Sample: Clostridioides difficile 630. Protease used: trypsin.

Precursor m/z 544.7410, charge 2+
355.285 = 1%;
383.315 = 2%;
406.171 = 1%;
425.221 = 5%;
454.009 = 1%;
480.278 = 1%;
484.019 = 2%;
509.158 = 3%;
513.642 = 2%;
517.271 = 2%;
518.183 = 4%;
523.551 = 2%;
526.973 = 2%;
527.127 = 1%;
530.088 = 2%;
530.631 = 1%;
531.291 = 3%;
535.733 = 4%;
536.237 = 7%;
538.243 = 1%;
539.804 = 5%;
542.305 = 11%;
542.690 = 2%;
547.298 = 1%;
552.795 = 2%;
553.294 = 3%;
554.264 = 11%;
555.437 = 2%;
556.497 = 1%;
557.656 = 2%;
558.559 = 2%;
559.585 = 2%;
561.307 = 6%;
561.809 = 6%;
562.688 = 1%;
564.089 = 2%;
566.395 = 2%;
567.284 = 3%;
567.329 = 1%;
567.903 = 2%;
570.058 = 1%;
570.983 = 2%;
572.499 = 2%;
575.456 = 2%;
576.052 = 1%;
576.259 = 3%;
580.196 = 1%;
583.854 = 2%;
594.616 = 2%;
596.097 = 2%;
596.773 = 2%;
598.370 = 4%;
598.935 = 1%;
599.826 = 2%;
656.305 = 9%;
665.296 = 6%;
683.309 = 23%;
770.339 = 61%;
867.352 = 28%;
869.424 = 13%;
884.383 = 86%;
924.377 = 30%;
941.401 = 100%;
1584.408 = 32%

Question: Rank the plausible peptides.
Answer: FGNSEEFMK
Probability: 99%
Next best: none in contention

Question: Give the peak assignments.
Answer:
406.171 b4
425.221 y3
518.183 b5-17
535.733 precursor-18(2+)
554.264 y4
665.296 y5-18
683.309 y5
770.339 y6
867.352 y7-17
884.383 y7
924.377 y8-17
941.401 y8

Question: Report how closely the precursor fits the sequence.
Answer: The theoretical value, m/z 544.7395, yields a relative error of +2.8 ppm.

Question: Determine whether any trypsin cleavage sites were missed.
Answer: Zero.